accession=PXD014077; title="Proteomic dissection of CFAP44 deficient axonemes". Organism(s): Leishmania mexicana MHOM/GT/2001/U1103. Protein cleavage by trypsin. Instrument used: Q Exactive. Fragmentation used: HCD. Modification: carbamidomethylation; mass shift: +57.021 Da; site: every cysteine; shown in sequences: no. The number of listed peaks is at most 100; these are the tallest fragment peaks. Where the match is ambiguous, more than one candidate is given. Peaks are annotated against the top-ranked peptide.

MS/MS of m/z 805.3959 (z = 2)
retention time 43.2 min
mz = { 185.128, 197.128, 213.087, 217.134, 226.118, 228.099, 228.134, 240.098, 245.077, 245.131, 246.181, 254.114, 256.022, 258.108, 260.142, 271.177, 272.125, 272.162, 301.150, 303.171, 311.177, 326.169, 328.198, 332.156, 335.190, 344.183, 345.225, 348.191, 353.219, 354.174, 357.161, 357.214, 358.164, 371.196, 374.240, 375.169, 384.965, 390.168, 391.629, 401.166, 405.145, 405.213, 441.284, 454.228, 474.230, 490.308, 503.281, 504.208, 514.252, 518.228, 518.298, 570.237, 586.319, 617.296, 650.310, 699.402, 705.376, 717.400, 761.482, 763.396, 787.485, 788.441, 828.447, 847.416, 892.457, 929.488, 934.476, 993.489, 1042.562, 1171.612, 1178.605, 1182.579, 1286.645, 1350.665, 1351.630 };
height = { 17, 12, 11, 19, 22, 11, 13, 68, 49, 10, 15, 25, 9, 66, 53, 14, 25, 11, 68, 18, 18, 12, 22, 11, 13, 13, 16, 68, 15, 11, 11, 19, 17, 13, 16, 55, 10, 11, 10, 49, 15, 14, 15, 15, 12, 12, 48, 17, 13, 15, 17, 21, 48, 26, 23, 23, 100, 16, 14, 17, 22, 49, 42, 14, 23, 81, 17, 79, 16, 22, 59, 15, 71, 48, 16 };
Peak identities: 246.181 = y2+ +VK; 374.240 = y3+ +Q; 503.281 = y4+ +E; 650.310 = y5+ +M[Oxidation]; 763.396 = y6+ +L; 993.489 = y8+ +TE; 260.142 = b2+ +MK; 375.169 = b3+ +D; 504.208 = b4+ +E; 617.296 = b5+ +L; 357.214 = y3-NH3+; 586.319 = y5-CH4SO+; 699.402 = y6-CH4SO+; 828.447 = y7-CH4SO+; 929.488 = y8-CH4SO+; 1171.612 = y10-CH4SO+; 1286.645 = y11-CH4SO+; 357.161 = b3-H2O+; 326.169 = int ELT-H2O; 344.183 = int ELT; 390.168 = int ELM[Oxidation]; 405.145 = int M[Oxidation]EQ; 518.228 = int LM[Oxidation]EQ
Sequences that fit:
1. MKDELTELM[Oxidation]EQVK, probability 0.99
PTMs: oxidation on M9; Formula: C67H116N16O25S2; Precursor mass error: +2.1 ppm; Share of listed intensity explained: 37%; Bonds covered: 9 of 12; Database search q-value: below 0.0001; Organism: Leishmania mexicana